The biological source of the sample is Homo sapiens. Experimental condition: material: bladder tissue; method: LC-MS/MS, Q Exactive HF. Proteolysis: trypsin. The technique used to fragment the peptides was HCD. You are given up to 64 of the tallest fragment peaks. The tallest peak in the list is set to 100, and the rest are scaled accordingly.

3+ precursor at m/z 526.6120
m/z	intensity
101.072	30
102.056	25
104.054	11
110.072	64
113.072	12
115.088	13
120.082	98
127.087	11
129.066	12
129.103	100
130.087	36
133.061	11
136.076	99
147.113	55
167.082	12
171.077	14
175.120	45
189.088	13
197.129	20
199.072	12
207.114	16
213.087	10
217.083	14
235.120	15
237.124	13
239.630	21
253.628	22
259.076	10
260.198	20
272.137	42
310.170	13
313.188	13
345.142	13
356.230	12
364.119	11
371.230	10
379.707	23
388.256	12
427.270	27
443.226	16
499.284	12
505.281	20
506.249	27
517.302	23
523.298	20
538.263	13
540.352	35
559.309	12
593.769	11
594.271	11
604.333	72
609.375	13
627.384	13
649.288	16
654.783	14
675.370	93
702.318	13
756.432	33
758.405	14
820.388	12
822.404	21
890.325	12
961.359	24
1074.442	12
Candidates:
1. KVQALSEM[Oxidation]ASEQLK	very strong, 99%
Modifications: oxidation on M8; Monoisotopic mass: 1576.8131 Da; Error: +0.7 ppm; Cleavages seen: 11 of 13; Source protein: mRNA export factor GLE1 (GLE1, Q53GS7); Location: 157-170; Precursor neutral mass: 1576.814 Da; Order not shown by the fragments: K1-Q3
Labelled peaks:
* 129.10 = y1-H2O
* 675.37 = y6
* 604.33 = y5
* 147.11 = y1
* 130.09 = y1-NH3
* 540.35 = b5
* 756.43 = b7
* 101.07 = Imm-Q
* 427.27 = b4
* 102.06 = Imm-E
* 517.30 = y4
* 822.40 = y7
* 260.20 = y2
* 505.28 = precursor-CH4SO^3
* 443.23 = b8-H2O^2
* 758.41 = y7-CH4SO
* 345.14 = SEQ internal
* 313.19 = QAL internal
* 627.38 = b6
* 609.38 = b6-H2O
* 388.26 = y3
* 356.23 = b3
* 499.28 = y4-H2O
* 364.12 = SEM[Oxidation] internal
* 104.05 = Imm-M
* 371.23 = y3-NH3